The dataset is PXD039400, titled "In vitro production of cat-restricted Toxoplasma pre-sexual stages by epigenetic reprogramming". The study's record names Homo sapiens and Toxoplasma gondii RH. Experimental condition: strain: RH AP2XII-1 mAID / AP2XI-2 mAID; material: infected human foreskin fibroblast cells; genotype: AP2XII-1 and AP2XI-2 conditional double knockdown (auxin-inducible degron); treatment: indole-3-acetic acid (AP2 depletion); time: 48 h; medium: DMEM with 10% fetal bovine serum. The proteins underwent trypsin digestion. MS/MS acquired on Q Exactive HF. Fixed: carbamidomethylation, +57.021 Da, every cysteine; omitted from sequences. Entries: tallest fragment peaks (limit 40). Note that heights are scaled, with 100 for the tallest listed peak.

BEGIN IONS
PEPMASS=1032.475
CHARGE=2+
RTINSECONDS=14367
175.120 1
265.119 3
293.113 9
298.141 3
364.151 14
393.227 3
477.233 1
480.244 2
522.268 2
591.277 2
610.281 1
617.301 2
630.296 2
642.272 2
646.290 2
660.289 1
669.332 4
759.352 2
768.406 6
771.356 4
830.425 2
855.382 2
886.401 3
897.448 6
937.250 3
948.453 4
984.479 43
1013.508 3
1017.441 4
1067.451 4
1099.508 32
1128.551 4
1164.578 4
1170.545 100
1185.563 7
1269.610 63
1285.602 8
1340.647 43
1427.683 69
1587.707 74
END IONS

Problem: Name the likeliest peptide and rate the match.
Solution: YEALCSAVADSEVFEAFR (secure, 99%)

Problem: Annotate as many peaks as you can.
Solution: 1170.545 (y10), 1587.707 (y14), 1427.683 (y13), 1269.610 (y11), 1340.647 (y12), 984.479 (y8), 1099.508 (y9), 364.151 (b3), 293.113 (b2), 897.448 (y7), 768.406 (y6), 669.332 (y5), 393.227 (y3), 265.119 (a2), 522.268 (y4), 175.120 (y1), 477.233 (b4)

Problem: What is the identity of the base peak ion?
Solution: The annotation at m/z 1170.545 is y10, which stands for the last 10 residues (ADSEVFEAFR), charge 1+.